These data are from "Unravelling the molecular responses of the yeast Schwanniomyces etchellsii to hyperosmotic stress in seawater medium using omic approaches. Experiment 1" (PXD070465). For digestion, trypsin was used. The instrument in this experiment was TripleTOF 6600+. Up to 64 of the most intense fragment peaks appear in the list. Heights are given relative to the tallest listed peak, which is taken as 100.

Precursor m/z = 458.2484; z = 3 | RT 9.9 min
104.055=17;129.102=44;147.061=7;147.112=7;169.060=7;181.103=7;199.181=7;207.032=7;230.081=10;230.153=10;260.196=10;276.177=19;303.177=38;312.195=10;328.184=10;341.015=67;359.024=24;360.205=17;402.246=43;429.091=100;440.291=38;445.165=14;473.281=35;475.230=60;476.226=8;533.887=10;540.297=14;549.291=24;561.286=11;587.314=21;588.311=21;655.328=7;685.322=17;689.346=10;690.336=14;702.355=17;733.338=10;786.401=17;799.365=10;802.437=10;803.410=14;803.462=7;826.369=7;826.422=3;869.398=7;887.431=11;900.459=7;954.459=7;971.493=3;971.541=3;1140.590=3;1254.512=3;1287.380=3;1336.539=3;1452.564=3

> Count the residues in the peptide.
12 residues.

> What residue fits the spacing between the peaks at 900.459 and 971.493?
Here the gap is 71.034, a match for alanine (A) with its residue mass of 71.037.

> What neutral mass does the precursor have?
Taking the proton mass 1.00728 off the m/z and then multiplying by 3 gives 1371.723 Da.

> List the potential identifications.
FKPLANDNAVQR (98%)

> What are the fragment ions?
y2: 303.18
y3: 402.25
y4: 473.28
y10^2: 549.29
y5: 587.31
y6-NH3: 685.32
y6: 702.36
b7: 786.40
y7-NH3: 799.37
y8: 887.43
b8: 900.46
b9-NH3: 954.46
b9: 971.49

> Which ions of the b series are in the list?
b7, b8 and b9.

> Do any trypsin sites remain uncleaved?
No site was missed.

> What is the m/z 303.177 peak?
The peak at m/z 303.177 is the ion y2, which here means the last 2 residues (QR), charge 1+.